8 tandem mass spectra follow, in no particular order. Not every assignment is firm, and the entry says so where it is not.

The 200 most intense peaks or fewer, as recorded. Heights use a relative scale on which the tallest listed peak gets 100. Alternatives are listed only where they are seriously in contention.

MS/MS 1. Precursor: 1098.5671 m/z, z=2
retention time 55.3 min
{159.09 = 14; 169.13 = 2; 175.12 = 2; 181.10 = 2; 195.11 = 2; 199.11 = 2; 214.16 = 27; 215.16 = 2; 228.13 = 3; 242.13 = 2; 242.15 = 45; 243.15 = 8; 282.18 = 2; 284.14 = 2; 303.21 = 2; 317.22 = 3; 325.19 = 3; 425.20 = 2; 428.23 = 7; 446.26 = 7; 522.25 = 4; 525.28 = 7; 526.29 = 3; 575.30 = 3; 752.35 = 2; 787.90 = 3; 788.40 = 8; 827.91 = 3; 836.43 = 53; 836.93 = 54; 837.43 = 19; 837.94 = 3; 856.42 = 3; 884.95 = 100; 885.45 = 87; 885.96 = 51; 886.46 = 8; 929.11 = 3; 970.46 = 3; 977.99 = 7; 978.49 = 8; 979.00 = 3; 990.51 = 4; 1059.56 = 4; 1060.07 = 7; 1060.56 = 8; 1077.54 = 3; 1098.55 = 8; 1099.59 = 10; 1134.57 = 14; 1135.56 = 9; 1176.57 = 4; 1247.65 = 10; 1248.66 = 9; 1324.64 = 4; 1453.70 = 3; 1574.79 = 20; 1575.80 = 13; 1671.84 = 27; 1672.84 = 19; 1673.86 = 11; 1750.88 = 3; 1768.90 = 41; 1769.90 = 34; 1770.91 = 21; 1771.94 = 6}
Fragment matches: Imm-W at 159.09 | int PT-H2O at 181.10 | int PP at 195.11 | int PT at 199.11 | a2 at 214.16 | a2 isotope at 215.16 | b2 at 242.15 | b2 isotope at 243.15 | int WP at 284.14 | y3 at 317.22 | int PPTE at 425.20 | b3 at 428.23 | y4 at 446.26 | int PPPTE at 522.25 | b4 at 525.28 | b4 isotope at 526.29 | y5 at 575.30 | y16^2+ at 787.90 | y17-NH3^2+ at 827.91 | y17^2+ at 836.43 | y17^2+ isotope at 836.93 | y17^2+ 2nd isotope at 837.43 | y17^2+ 3rd isotope at 837.94 | y18^2+ at 884.95 | y18^2+ isotope at 885.45 | y18^2+ 2nd isotope at 885.96 | y18^2+ 3rd isotope at 886.46 | y19^2+ at 977.99 | y19^2+ isotope at 978.49 | y19^2+ 2nd isotope at 979.00 | y10 at 990.51 | y11 at 1077.54 | y12 at 1134.57 | y12 isotope at 1135.56 | y13 at 1247.65 | y13 isotope at 1248.66 | y16 at 1574.79 | y16 isotope at 1575.80 | y17 at 1671.84 | y17 isotope at 1672.84 | b17 at 1750.88 | y18 at 1768.90 | y18 isotope at 1769.90 | y18 2nd isotope at 1770.91
Best candidate: [+57.0215]-IAWPPPTELGSSGSALEEGIK
Probability: 0.65

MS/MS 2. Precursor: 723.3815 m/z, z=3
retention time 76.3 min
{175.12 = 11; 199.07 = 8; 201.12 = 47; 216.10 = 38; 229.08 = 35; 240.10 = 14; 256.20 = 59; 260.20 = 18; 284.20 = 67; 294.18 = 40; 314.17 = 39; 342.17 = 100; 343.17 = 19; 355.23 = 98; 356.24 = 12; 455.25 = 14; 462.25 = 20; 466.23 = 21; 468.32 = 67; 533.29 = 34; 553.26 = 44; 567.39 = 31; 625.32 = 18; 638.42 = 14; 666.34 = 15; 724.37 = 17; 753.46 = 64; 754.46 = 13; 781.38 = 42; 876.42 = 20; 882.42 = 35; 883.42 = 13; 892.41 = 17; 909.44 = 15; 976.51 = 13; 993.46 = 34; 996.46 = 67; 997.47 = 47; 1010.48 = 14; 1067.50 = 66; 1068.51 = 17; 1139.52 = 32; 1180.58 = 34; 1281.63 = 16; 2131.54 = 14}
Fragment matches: a2 at 256.20 | y2 at 260.20 | b2 at 284.20 | b3 at 355.23 | b3 isotope at 356.24 | y4 at 462.25 | b4 at 468.32 | b5 at 567.39 | y5 at 625.32 | b6 at 638.42 | b7 at 753.46 | b7 isotope at 754.46 | y7 at 882.42 | y7 isotope at 883.42 | y8-NH3 at 993.46 | y8 at 1010.48 | y9 at 1139.52
Best candidate: [+57.0215]-LLAIVADLYEQEQYSDLK
Probability: 0.40

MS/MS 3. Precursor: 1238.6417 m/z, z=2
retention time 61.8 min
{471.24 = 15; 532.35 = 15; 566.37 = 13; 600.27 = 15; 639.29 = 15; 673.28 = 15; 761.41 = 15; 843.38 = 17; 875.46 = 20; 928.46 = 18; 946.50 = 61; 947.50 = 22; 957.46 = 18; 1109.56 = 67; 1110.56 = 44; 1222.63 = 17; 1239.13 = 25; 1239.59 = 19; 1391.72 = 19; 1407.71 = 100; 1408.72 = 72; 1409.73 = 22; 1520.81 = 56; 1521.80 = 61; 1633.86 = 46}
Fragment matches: b5 at 471.24 | y4 at 532.35 | b6 at 600.27 | b7-H2O at 639.29 | y6 at 761.41 | b8 at 843.38 | y7 at 875.46 | y8 at 946.50 | y8 isotope at 947.50 | y9 at 1109.56 | y9 isotope at 1110.56 | y10 at 1222.63 | y12 at 1407.71 | y12 isotope at 1408.72 | y12 2nd isotope at 1409.73 | y13 at 1520.81 | y13 isotope at 1521.80 | y14 at 1633.86
Best candidate: GLWGGEGWILGQIYANNDK[+57.0215]LSK
Probability: 0.60
Alternatives: GLWGGEGWILGQIYANNDKLSK[+57.0215] (confidence 0.05)
Too few site-determining ions to place the modification firmly.

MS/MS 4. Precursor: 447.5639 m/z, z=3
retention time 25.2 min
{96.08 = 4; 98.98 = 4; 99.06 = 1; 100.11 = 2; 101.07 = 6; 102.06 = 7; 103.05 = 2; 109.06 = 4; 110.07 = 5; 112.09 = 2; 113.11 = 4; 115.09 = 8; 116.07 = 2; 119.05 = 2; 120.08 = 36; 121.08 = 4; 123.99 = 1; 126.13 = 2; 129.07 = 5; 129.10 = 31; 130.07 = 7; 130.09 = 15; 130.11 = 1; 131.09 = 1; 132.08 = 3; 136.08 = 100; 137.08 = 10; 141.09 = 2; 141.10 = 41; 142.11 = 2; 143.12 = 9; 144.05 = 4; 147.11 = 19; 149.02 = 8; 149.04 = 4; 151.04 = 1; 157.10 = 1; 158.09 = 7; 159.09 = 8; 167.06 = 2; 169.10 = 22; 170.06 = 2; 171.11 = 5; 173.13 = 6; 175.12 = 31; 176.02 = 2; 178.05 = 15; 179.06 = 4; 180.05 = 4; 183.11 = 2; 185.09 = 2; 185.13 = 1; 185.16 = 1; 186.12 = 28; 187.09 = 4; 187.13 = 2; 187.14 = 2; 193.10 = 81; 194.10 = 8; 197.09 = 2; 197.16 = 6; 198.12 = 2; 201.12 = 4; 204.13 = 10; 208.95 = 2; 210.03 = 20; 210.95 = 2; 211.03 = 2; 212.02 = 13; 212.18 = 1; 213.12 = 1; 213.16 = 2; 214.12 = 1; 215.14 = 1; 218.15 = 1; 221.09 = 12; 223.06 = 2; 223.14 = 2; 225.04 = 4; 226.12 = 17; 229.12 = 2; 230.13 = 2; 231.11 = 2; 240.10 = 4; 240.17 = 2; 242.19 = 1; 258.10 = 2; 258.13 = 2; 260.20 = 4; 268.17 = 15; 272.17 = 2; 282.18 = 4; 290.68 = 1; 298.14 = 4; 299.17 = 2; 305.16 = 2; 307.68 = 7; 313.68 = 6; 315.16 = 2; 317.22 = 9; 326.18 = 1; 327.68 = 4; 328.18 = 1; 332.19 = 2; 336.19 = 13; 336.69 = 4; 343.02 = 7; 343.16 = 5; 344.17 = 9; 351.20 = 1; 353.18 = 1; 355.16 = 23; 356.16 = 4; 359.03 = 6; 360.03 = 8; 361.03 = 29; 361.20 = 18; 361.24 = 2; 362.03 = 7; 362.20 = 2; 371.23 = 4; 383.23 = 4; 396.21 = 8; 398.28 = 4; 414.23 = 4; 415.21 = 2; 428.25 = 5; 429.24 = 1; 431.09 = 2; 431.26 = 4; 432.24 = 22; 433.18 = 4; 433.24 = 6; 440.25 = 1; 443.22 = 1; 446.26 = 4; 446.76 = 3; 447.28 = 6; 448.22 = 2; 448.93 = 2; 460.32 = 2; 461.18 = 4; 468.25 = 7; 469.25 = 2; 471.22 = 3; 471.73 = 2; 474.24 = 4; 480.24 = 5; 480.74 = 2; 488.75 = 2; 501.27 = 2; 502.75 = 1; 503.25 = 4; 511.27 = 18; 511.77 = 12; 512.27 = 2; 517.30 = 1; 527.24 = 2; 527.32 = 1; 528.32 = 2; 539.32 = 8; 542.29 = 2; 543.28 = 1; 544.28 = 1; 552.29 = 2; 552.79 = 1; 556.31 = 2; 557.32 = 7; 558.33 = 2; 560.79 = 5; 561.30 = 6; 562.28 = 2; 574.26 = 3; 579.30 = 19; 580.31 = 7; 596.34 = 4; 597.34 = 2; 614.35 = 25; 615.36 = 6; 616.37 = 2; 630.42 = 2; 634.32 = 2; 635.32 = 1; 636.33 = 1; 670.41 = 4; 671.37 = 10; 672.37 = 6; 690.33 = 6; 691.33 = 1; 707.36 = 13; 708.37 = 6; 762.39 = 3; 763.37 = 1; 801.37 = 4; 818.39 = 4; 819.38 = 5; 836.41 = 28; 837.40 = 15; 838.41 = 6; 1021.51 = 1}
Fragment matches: Imm-Q at 101.07 | Imm-E at 102.06 | Imm-R-NH3 at 112.09 | Imm-F at 120.08 | Imm-F isotope at 121.08 | Imm-Y at 136.08 | Imm-Y isotope at 137.08 | y1-NH3 at 158.09 | Imm-W at 159.09 | y1 at 175.12 | a2 at 193.10 | a2 isotope at 194.10 | b2 at 221.09 | y2-NH3 at 344.17 | y2 at 361.20 | y2 isotope at 362.20 | int VK[+57.0215]E at 414.23 | y3-NH3 at 415.21 | y3 at 432.24 | y3 isotope at 433.24 | int K[+57.0215]EQ at 443.22 | y7-NH3^2+ at 502.75 | y7^2+ at 511.27 | y7^2+ isotope at 511.77 | y7^2+ 2nd isotope at 512.27 | int VK[+57.0215]EQ at 542.29 | y8-NH3^2+ at 552.29 | y8-NH3^2+ isotope at 552.79 | y8^2+ at 560.79 | y8^2+ isotope at 561.30 | y4-NH3 at 562.28 | y4 at 579.30 | y4 isotope at 580.31 | b5 at 634.32 | b5 isotope at 635.32 | y5-NH3 at 690.33 | y5 at 707.36 | y5 isotope at 708.37 | b6 at 762.39 | y6-H2O at 818.39 | y6-NH3 at 819.38 | y6 at 836.41 | y6 isotope at 837.40 | y6 2nd isotope at 838.41 | y7 at 1021.51
Best candidate: GYVK[+57.0215]EQFAWR
Probability: 0.75

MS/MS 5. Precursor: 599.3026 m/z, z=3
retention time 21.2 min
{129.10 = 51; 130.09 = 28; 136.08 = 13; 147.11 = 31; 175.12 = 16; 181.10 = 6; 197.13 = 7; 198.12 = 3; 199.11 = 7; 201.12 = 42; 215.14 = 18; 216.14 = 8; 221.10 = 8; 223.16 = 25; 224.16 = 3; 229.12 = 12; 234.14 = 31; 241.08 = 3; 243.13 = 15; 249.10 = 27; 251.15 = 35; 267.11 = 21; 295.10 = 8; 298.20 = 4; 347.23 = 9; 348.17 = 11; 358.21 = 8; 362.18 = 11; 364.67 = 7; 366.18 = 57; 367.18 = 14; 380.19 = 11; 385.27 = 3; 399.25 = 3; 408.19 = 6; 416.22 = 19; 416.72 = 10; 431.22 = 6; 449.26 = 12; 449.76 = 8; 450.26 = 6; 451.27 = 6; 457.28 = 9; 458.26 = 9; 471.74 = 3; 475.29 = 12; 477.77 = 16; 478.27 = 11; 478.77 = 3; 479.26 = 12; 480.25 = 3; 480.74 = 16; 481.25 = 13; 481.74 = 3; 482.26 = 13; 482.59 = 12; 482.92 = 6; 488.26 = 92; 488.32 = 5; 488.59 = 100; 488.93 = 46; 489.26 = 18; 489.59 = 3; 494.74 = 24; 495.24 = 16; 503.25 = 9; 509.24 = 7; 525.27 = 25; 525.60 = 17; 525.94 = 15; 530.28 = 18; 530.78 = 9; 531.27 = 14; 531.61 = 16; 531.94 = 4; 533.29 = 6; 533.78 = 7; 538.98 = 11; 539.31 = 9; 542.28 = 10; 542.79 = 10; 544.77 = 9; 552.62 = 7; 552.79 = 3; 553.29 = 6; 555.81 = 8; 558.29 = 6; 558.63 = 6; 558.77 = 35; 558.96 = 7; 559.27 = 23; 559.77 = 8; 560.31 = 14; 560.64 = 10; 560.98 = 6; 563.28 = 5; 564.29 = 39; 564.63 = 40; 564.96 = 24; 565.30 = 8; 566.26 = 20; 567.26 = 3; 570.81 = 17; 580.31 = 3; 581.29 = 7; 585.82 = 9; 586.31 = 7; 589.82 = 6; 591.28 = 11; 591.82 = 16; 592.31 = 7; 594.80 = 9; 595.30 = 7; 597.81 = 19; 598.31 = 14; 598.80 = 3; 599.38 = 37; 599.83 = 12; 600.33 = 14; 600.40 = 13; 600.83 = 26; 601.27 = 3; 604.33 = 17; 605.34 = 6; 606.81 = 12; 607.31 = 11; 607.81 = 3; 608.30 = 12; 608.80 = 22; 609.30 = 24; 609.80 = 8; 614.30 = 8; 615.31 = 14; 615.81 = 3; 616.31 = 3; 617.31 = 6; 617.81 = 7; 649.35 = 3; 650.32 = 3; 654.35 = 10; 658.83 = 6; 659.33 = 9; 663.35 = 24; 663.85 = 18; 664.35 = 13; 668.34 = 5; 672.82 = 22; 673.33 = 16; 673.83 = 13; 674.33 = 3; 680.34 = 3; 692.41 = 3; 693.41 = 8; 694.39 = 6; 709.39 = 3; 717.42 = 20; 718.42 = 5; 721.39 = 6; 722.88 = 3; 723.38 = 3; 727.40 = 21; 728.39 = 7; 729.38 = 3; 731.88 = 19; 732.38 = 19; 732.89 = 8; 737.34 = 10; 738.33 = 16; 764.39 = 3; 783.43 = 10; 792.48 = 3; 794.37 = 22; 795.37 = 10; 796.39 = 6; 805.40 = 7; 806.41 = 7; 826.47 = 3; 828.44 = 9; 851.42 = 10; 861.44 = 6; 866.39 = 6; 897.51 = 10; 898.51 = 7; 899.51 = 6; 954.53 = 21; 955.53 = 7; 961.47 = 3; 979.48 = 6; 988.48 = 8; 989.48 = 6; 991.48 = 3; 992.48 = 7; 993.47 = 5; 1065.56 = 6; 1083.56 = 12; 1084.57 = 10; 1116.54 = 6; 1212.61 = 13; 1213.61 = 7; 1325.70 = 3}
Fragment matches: y1-H2O at 129.10 | y1-NH3 at 130.09 | y1 at 147.11 | a2 at 201.12 | y2-H2O at 216.14 | b2 at 229.12 | y2 at 234.14 | y3 at 347.23 | b3-H2O at 348.17 | int EHL-H2O at 362.18 | b3 at 366.18 | b3 isotope at 367.18 | int EHL at 380.19 | a4 at 451.27 | y4-H2O at 457.28 | y4-NH3 at 458.26 | y4 at 475.29 | b4 at 479.26 | int EHLE at 509.24 | y9^2+ at 530.28 | y9^2+ isotope at 530.78 | a5 at 580.31 | y10^2+ at 594.80 | y10^2+ isotope at 595.30 | y5 at 604.33 | y5 isotope at 605.34 | b5 at 608.30 | y11-H2O^2+ at 650.32 | y11^2+ at 659.33 | y6 at 717.42 | y6 isotope at 718.42 | b6 at 737.34 | b7 at 794.37 | b7 isotope at 795.37
Best candidate: VEHLEEGPM[+57.0215]IEQLSK
Probability: 0.75

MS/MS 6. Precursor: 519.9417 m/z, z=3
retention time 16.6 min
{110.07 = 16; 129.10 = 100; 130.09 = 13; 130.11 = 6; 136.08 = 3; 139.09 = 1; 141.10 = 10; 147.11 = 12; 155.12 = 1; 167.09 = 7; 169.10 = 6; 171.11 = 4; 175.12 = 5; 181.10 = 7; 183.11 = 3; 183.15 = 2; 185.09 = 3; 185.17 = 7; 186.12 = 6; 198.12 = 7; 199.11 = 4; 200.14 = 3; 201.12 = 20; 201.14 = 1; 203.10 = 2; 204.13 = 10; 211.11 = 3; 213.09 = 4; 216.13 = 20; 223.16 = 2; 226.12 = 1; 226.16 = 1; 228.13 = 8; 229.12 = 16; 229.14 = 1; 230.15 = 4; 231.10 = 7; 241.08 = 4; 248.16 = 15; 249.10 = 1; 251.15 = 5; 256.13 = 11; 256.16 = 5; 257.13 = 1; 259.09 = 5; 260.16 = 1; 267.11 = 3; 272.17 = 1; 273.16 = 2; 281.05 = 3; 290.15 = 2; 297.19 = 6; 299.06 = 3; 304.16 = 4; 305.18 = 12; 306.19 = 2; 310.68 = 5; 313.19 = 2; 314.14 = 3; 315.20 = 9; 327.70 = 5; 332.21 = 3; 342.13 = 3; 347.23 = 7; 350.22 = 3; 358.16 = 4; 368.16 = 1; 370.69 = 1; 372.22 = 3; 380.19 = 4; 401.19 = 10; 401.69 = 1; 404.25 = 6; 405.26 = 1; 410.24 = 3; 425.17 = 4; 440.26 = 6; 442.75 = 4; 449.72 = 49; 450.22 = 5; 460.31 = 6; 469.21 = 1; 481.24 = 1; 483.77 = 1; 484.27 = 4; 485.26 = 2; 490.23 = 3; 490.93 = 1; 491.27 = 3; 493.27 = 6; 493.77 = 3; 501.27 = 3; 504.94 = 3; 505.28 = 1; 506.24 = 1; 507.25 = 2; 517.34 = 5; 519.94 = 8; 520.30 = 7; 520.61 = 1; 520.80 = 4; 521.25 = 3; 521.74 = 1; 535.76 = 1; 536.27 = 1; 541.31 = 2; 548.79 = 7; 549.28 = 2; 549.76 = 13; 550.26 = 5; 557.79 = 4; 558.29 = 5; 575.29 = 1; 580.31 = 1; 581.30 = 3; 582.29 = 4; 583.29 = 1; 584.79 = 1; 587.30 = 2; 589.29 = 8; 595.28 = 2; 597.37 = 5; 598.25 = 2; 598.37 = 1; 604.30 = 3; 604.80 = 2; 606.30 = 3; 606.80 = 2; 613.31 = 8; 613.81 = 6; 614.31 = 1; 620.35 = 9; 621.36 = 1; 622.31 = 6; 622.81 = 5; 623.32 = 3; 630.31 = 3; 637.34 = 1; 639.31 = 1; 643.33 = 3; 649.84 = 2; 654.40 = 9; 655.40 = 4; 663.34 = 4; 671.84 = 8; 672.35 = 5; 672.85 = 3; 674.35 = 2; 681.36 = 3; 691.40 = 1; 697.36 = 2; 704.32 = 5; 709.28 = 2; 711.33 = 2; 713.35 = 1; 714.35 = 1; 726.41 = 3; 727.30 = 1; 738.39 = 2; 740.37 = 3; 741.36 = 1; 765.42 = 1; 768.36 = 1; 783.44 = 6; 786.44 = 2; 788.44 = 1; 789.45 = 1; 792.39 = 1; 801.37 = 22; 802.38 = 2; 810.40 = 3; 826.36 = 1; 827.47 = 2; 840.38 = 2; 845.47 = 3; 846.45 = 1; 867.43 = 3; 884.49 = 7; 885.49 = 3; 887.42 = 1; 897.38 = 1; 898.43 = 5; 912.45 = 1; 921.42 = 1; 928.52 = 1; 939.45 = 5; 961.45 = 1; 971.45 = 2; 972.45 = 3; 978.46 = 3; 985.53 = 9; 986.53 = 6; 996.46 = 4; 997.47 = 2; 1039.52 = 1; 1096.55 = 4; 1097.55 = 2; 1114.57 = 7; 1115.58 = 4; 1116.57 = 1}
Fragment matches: Imm-H at 110.07 | y1-H2O at 129.10 | y1-NH3 at 130.09 | y1-H2O isotope at 130.11 | y1 at 147.11 | b2-H2O at 198.12 | b2-NH3 at 199.11 | b2 at 216.13 | y2-H2O at 230.15 | y2 at 248.16 | b3-H2O at 297.19 | b3 at 315.20 | y5^2+ at 327.70 | y3 at 347.23 | int VEE at 358.16 | y7^2+ at 442.75 | y4 at 460.31 | y8-H2O^2+ at 484.27 | y12^3+ at 490.93 | y8^2+ at 493.27 | y8^2+ isotope at 493.77 | prec^3+ at 519.94 | y9-H2O^2+ at 548.79 | y9-H2O^2+ isotope at 549.28 | b9^2+ at 549.76 | b9^2+ isotope at 550.26 | y9^2+ at 557.79 | y9^2+ isotope at 558.29 | b10^2+ at 606.30 | b10^2+ isotope at 606.80 | y10-H2O^2+ at 613.31 | y10-H2O^2+ isotope at 613.81 | y10-H2O^2+ 2nd isotope at 614.31 | y10^2+ at 622.31 | y10^2+ isotope at 622.81 | y10^2+ 2nd isotope at 623.32 | y5 at 654.40 | y5 isotope at 655.40 | y11-NH3^2+ at 663.34 | y11^2+ at 671.84 | y11^2+ isotope at 672.35 | y11^2+ 2nd isotope at 672.85 | b12-H2O^2+ at 697.36 | y6-H2O at 765.42 | y6 at 783.44 | y7 at 884.49 | y7 isotope at 885.49 | y8 at 985.53 | y8 isotope at 986.53 | y9-H2O at 1096.55 | y9-H2O isotope at 1097.55 | y9 at 1114.57 | y9 isotope at 1115.58
Best candidate: SKVEETTEH[+57.0215]LVTK
Probability: 0.70
Alternatives: SKVEETTE[+57.0215]HLVTK (confidence 0.05)
Too few site-determining ions to place the modification firmly.

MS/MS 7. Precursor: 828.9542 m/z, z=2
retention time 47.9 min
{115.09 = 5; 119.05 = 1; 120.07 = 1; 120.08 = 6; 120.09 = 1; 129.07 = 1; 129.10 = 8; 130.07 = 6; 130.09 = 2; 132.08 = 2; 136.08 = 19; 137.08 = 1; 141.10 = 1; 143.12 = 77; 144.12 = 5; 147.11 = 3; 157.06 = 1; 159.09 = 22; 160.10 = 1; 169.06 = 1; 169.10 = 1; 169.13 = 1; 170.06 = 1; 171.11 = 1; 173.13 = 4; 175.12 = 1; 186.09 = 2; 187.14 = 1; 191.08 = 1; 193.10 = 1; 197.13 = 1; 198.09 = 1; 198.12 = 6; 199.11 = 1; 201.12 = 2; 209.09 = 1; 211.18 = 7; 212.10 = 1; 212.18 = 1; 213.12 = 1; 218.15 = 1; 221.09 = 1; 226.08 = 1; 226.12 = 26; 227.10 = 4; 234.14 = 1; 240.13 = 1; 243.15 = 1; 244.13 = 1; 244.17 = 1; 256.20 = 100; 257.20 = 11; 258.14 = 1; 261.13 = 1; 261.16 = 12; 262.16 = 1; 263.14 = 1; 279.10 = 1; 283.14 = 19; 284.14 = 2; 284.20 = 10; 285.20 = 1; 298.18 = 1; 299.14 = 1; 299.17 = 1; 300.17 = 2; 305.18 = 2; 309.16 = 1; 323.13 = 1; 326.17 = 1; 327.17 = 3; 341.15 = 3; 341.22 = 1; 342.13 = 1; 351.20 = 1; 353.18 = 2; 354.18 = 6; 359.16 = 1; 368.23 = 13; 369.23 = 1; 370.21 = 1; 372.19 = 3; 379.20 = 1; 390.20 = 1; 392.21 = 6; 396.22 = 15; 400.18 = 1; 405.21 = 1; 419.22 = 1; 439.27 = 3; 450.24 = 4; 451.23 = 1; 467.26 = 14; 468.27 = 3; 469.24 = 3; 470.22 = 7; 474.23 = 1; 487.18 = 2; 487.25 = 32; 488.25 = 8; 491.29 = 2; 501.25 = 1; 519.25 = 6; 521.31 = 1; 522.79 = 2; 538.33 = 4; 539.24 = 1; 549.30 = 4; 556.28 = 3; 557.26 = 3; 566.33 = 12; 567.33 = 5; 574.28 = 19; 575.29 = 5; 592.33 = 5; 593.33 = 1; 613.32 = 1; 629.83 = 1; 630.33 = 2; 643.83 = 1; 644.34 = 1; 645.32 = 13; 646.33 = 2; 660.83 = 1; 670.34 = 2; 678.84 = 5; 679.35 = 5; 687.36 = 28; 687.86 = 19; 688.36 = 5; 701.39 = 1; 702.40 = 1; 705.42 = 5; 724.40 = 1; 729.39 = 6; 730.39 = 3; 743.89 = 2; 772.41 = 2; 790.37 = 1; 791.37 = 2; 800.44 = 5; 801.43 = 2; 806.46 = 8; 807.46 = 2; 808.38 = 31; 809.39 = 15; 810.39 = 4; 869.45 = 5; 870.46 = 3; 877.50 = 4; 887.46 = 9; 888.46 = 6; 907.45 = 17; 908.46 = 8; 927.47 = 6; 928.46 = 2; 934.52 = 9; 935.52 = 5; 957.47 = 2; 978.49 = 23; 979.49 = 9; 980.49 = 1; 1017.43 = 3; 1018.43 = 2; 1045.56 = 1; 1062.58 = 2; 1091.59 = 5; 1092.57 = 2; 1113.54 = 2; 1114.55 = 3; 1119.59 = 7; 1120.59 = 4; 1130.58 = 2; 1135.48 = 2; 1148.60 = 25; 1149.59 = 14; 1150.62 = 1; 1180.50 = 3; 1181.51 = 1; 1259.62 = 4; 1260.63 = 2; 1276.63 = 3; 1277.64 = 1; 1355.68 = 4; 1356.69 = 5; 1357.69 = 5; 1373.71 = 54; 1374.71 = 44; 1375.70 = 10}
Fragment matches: y1-H2O at 129.10 | y1-NH3 at 130.09 | Imm-Y at 136.08 | Imm-Y isotope at 137.08 | a1 at 143.12 | a1 isotope at 144.12 | y1 at 147.11 | b1 at 171.11 | int QG at 186.09 | int PQ-CO at 198.12 | int PE-CO at 199.11 | int PE-H2O at 209.09 | int PQ at 226.12 | int PE at 227.10 | y2-H2O at 243.15 | y2-NH3 at 244.13 | a2 at 256.20 | a2 isotope at 257.20 | y2 at 261.16 | y2 isotope at 262.16 | int VY at 263.14 | int PQG at 283.14 | int PQG isotope at 284.14 | b2 at 284.20 | int QGL at 299.17 | int PEN-H2O at 323.13 | int PEN at 341.15 | int GLAV at 341.22 | int QGLA at 370.21 | y3-H2O at 372.19 | y3 at 390.20 | int LPQG at 396.22 | int AVYA at 405.21 | int PQGLA at 467.26 | int PQGLA isotope at 468.27 | y4-H2O at 469.24 | y4-NH3 at 470.22 | y4 at 487.25 | y4 isotope at 488.25 | a5 at 538.33 | b5-NH3 at 549.30 | y5-H2O at 556.28 | y5-NH3 at 557.26 | b5 at 566.33 | b5 isotope at 567.33 | y5 at 574.28 | y12-H2O^2+ at 629.83 | y12-H2O^2+ isotope at 630.33 | y6 at 645.32 | y6 isotope at 646.33 | y13-NH3^2+ at 678.84 | y13-NH3^2+ isotope at 679.35 | y13^2+ at 687.36 | y13^2+ isotope at 687.86 | y13^2+ 2nd isotope at 688.36 | y14^2+ at 743.89 | y7-H2O at 790.37 | y7-NH3 at 791.37 | y7 at 808.38 | y7 isotope at 809.39 | y7 2nd isotope at 810.39 | y8 at 907.45 | y8 isotope at 908.46 | y9 at 978.49 | y9 isotope at 979.49 | y9 2nd isotope at 980.49 | y11-H2O at 1130.58 | y11 at 1148.60 | y11 isotope at 1149.59 | y12-NH3 at 1259.62 | y12-NH3 isotope at 1260.63 | y13-H2O at 1355.68 | y13-NH3 at 1356.69 | y13-NH3 isotope at 1357.69 | y13 at 1373.71 | y13 isotope at 1374.71
Best candidate: [+57.0215]-LLPQGLAVYASPENK
Probability: 0.65

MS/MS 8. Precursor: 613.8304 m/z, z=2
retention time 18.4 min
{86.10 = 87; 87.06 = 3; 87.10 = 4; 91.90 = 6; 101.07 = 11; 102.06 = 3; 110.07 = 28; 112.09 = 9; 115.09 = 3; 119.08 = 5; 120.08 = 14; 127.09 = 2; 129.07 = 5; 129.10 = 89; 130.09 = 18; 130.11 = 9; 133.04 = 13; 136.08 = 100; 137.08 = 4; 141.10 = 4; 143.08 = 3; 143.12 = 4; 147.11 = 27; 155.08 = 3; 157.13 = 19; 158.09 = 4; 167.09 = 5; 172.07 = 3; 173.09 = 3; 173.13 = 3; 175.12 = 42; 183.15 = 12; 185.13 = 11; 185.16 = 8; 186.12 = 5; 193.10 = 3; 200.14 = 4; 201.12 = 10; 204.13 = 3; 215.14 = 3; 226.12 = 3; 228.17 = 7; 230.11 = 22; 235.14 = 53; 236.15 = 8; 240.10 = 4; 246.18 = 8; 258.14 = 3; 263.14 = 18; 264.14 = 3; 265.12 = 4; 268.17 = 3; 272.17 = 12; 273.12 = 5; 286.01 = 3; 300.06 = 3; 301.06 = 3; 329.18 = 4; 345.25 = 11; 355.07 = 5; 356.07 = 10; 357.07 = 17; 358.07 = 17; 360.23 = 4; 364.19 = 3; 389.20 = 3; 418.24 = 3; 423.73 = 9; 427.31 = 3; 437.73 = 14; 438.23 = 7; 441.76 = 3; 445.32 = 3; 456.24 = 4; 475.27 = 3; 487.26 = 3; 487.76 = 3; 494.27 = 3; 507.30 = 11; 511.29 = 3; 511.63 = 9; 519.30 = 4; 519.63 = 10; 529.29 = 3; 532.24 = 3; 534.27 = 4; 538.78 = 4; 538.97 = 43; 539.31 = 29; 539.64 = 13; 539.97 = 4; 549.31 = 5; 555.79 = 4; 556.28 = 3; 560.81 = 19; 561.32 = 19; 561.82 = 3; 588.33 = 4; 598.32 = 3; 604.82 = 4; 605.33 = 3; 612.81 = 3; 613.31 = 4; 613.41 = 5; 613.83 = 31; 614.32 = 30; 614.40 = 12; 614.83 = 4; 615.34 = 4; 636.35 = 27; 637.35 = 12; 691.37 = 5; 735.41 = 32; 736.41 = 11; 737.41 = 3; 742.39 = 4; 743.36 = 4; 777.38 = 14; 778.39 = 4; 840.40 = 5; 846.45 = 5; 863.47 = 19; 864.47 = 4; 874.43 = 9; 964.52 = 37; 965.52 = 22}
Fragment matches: Imm-Q at 101.07 | Imm-E at 102.06 | Imm-R-NH3 at 112.09 | Imm-F at 120.08 | Imm-Y at 136.08 | Imm-Y isotope at 137.08 | y1-NH3 at 158.09 | y1 at 175.12 | a2 at 235.14 | a2 isotope at 236.15 | b2 at 263.14 | b2 isotope at 264.14 | int TQV at 329.18 | y2 at 360.23 | b3 at 364.19 | y6-NH3^2+ at 423.73 | y3 at 507.30 | prec-H2O^2+ at 604.82 | y4 at 636.35 | y4 isotope at 637.35 | y5 at 735.41 | y6-NH3 at 846.45 | y6 at 863.47 | y6 isotope at 864.47 | y7 at 964.52 | y7 isotope at 965.52
Best candidate: VYTQVEFK[+57.0215]R
Probability: 0.75

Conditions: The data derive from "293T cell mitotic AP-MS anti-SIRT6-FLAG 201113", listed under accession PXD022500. In terms of species, the sample is from Homo sapiens. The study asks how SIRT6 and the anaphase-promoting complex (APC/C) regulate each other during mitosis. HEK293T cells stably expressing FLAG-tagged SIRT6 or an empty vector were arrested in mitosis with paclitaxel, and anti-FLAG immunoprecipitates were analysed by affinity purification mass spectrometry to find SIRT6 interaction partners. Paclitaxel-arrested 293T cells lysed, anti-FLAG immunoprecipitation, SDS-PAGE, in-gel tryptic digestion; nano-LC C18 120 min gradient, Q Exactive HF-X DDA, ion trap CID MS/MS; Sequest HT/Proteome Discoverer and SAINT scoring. The sample: strain: HEK293T; material: cells; treatment: paclitaxel (mitotic arrest); time: mitosis; medium: DMEM with 10% fetal bovine serum; extract: anti-FLAG immunoprecipitation, in-gel digest. The digestion used trypsin. Note that fragmentation was by HCD.